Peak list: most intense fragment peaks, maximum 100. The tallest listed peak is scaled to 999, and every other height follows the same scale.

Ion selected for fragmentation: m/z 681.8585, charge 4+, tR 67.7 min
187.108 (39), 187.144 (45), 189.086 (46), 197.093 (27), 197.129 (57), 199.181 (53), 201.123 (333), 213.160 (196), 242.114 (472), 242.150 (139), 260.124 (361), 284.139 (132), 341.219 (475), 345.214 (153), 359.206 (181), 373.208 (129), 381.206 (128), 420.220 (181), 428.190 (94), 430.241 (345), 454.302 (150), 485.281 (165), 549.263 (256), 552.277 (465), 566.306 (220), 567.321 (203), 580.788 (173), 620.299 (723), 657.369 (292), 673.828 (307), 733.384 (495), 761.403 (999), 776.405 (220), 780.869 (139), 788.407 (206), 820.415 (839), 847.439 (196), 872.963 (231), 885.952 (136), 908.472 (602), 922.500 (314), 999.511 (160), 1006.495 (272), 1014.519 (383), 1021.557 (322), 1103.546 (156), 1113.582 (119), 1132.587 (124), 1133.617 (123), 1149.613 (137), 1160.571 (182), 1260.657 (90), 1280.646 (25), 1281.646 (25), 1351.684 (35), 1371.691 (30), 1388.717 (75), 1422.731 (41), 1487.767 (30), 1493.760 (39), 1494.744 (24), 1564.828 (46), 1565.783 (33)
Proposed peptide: TSAIPASVNLADSRTPAAAAAMNLASPR (prob. 90%)
PTMs: none; Precursor error: +0.9 ppm; Bond coverage: 9 of 27; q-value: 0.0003; Neutral mass: 2723.405 Da; Order taken from the database: T1-S2, P5-V8, N9-L10, A11-A21, N23-L24, S26-R28
Peaks accounted for: 242.114 b3-H2O, 260.124 b3, 430.241 y4, 657.369 y6, 788.407 y7, 359.206 y3, 999.511 y20²⁺, 345.214 a4, 885.952 y18²⁺, 373.208 b4, 189.086 b2
Probable second peptide in the scan: GFGPWSLAEASSR (2+), giving 420.220 y4, 549.263 y5, 620.299 y6, 733.384 y7, 820.415 y8, 1006.495 y9, 1103.546 y10, 1160.571 y11

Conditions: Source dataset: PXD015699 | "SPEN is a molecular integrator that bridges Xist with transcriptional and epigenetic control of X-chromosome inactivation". The sample material stems from Mus musculus. Experimental condition: material: nuclear extract; extract: GFP-trap immunoprecipitate. Proteins were cut into peptides with trypsin. The spectra come from Q Exactive HF-X, and fragmentation was by HCD.